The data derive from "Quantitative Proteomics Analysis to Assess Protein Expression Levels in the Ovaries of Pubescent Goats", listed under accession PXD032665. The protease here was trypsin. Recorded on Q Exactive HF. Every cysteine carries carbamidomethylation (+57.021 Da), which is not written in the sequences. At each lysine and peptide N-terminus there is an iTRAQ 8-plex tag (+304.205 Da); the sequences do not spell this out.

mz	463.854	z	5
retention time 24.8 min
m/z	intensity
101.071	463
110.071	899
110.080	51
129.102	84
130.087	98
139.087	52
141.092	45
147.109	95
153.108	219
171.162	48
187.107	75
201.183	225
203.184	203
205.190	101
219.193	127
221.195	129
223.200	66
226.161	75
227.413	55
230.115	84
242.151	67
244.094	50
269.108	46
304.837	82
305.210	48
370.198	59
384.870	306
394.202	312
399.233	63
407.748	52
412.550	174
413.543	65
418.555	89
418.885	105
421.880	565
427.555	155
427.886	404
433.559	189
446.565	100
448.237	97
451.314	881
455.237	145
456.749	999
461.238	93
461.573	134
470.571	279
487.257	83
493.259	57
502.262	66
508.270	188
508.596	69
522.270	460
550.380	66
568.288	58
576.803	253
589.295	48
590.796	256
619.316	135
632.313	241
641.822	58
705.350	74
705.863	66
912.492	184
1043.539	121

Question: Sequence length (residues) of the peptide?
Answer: Residues: 14.

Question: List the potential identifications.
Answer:
* RAHQDMHTQLQDVK | 99%

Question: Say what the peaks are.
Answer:
y1: 451.314
y1^2: 226.161
y2: 550.380
b4^2: 399.233
b5: 912.492
b5^2: 456.749
b5^3: 304.837
b6: 1043.539
b6^2: 522.270
b7^2: 590.796
b7^3: 394.202
b8^3: 427.886
b9^2: 705.350
b9^3: 470.571
b10^3: 508.270
b12^3: 589.295
b5-NH3^2: 448.237
b8-H2O^2: 632.313
internal QL: 242.151
internal QD: 244.094
internal MH: 269.108
imm. Q: 101.071
imm. H: 110.071
whole tag: 305.210